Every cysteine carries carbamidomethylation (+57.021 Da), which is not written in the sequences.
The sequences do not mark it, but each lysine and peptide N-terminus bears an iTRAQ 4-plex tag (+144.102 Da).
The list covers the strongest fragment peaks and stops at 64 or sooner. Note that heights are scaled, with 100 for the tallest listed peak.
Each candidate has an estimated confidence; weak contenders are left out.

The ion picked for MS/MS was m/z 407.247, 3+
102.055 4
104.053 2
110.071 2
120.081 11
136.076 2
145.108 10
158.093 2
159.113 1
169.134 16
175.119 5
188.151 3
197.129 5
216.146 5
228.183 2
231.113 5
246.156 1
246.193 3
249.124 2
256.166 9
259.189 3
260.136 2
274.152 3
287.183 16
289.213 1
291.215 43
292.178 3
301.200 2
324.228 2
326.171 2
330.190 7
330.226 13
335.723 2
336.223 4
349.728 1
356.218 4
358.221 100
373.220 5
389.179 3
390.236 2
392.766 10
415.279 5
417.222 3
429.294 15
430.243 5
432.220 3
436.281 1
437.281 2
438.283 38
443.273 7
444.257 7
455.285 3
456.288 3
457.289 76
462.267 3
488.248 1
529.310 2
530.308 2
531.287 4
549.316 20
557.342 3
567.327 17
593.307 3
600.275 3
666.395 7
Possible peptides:
  AAAVPVEFK [almost certain, 99%]
Mods: only the fixed ones
Theoretical neutral mass: 1218.7216 Da
Bonds covered: 8 of 8
Source protein: Isocitrate dehydrogenase [NAD] subunit, mitochondrial (Idh3b, Q91VA7)
Measured neutral mass: 1218.719 Da
Stretches of unproven order: none
Fragment matches: 358.221 [b3]; 457.289 [b4]; 291.215 [y1]; 438.283 [y2]; 549.316 [y3-H2O]; 567.327 [y3]; 169.134 [int VP-CO]; 287.183 [b2]; 429.294 [a4]; 330.226 [a3]; 120.081 [imm F]; 145.108 [cleaved tag]; 666.395 [y4]; 197.129 [int VP]; 216.146 [b1]; 373.220 [y5-H2O²⁺]; 102.055 [imm E]; 259.189 [a2]; 188.151 [a1]; 326.171 [int PVE]

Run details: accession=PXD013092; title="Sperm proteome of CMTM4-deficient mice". Species sampled: Mus musculus. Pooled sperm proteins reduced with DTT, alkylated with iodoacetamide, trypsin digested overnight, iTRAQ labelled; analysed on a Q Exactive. The sample: material: sperm; itraq mix: Cmtm4 knockout and wild type. Digested with trypsin. Note that the instrument was Q Exactive.